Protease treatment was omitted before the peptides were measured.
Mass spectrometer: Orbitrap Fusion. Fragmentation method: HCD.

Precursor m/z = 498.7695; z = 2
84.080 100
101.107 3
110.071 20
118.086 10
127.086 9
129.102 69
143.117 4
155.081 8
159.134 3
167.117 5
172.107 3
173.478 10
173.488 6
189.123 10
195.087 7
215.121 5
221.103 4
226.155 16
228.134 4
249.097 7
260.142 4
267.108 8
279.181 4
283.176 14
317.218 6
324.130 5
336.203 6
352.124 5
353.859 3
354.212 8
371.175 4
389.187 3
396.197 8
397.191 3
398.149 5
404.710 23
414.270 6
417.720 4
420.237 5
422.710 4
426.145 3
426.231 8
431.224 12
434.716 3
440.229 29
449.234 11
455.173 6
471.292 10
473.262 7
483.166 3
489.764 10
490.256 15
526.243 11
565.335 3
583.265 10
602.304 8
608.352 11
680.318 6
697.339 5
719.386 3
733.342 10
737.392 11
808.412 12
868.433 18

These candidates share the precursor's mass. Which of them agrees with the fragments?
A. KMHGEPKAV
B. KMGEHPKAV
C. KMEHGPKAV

Answer: C
b and y ions matched in the spectrum: 13 for A, 13 for B and 17 for C.

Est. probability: 99%
Peak assignments:
immonium K-NH3: 84.080
a1+: 101.107
immonium H: 110.071
y1+: 118.086
y2+: 189.123
b2+: 260.142
int(GPK): 283.176
y3+: 317.218
int(EHG): 324.130
int(GPKA): 354.212
b3-H2O+: 371.175
b3+: 389.187
b7-NH3++: 396.197
int(MEH): 398.149
b7++: 404.710
y4+: 414.270
int(HGPK): 420.237
b8-H2O++: 431.224
y8++: 434.716
b8++: 440.229
int(MEHG): 455.173
y5+: 471.292
precursor-H2O++: 489.764
precursor-NH3++: 490.256
b4+: 526.243
b5+: 583.265
y6+: 608.352
b6+: 680.318
y7-H2O+: 719.386
y7+: 737.392
b7+: 808.412
y8+: 868.433